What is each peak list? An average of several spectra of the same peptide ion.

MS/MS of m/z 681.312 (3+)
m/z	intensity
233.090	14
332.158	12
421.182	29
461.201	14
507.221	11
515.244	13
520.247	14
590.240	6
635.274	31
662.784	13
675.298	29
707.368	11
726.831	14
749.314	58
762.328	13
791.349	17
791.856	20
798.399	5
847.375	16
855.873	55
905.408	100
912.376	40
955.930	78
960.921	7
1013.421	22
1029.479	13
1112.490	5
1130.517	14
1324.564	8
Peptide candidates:
  MTVEEKPDVTYNDVGGC(cam)K | 99%
Intensity explained: 92%; Backbone bonds with an ion: 13 of 17; Order not fixed by the main ion series: P7-D8, G15-K18
Explained peaks:
421.182 y4
520.247 y5
635.274 y6
749.314 y7
912.376 y8
1013.421 y9
507.221 y9(2+)
1112.490 y10
1324.564 y12
662.784 y12(2+)
726.831 y13(2+)
791.349 y14(2+)
855.873 y15(2+)
905.408 y16(2+)
955.930 y17(2+)
233.090 b2
332.158 b3
461.201 b4
590.240 b5
1029.479 b9
515.244 b9(2+)
1130.517 b10
675.298 prec-H2O(3+)
791.856 y14(2+) 13C

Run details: The sample analysed here came from Zea mays. The fragmentation method was CID.